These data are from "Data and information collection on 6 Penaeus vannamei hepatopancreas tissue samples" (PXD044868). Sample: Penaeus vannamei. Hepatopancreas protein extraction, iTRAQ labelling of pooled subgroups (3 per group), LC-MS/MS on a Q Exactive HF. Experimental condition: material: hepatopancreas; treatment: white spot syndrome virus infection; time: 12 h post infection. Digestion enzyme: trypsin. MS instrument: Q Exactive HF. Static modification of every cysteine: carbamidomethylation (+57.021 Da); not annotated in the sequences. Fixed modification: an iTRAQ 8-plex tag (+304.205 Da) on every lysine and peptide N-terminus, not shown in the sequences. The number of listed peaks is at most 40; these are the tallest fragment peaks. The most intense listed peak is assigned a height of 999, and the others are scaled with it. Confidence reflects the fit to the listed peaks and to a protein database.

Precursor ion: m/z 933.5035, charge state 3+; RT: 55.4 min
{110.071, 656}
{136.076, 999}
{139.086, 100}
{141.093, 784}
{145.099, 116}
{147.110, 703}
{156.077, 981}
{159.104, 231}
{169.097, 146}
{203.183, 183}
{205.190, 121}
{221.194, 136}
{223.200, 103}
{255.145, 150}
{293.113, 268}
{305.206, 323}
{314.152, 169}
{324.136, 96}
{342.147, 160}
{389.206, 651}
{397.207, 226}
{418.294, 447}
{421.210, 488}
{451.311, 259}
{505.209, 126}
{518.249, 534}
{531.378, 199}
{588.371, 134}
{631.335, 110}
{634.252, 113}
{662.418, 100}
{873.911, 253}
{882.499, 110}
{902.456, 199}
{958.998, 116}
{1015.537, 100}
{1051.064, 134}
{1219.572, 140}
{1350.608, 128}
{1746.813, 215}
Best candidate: IIMTSESGETLAEHIIAIQTTVH [high]
Modifications: only the fixed ones; Calculated monoisotopic mass: 2797.4838 Da; Error: +1.7 ppm; Cleavages seen: 9 of 22; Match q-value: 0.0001; Observed mass: 2797.489 Da; Residues whose order the peaks leave open: T4-H14, I18-T21
Ions assigned:
- 156.077: y1
- 255.145: y2
- 882.499: y8
- 418.294: b1
- 531.378: b2
- 662.418: b3
- 902.456: b14^2
- 958.998: b15^2
- 1015.537: b16^2
- 1051.064: b17^2
- 110.071: H immonium